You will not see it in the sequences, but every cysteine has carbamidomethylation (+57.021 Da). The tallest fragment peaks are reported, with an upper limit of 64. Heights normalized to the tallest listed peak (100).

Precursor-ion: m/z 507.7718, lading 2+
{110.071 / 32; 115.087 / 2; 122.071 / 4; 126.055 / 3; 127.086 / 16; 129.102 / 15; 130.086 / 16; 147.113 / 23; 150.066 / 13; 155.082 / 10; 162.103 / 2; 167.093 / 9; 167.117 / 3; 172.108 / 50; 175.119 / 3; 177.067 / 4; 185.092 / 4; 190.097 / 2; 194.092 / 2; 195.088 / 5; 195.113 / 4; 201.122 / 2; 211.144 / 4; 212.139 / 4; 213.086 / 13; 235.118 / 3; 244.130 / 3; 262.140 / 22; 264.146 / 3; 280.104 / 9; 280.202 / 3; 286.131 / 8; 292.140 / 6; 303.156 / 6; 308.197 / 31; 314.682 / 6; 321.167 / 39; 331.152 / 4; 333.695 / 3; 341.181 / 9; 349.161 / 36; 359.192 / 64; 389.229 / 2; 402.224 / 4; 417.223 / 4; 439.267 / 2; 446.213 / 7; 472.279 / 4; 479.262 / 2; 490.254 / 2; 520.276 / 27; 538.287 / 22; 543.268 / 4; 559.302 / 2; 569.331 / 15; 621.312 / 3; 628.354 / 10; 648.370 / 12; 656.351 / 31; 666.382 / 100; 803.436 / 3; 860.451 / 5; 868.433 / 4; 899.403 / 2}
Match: GPGHPPLPDK
Reliability: very strong
Modified residues: none | Share of listed intensity explained: 78% | Bonds covered: 9 of 9 | Precursor neutral mass: 1013.529 Da | Stretches of unproven order: none
Labelled peaks:
147.11 y1
262.14 y2
359.19 y3
472.28 y4
569.33 y5
666.38 y6
333.70 y6²⁺
803.44 y7
402.22 y7²⁺
479.26 y9²⁺
155.08 b2
349.16 b4
446.21 b5
543.27 b6
656.35 b7
868.43 b9
129.10 y1-H2O
130.09 y1-NH3
244.13 y2-H2O
341.18 y3-H2O
648.37 y6-H2O
194.09 b3-H2O
331.15 b4-H2O
127.09 a2
321.17 a4
628.35 a7
167.09 int. GH-CO
167.12 int. PP-CO
185.09 int. PD-CO
195.09 int. GH
195.11 int. PP
211.14 int. PL
213.09 int. PD
235.12 int. HP
292.14 int. PGH
308.20 int. PPL
520.28 int. PPLPD
110.07 Imm-H

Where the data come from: Recorded for this sample: run type: standard. The spectra were recorded with HCD fragmentation. Origin: chemical peptide synthesis.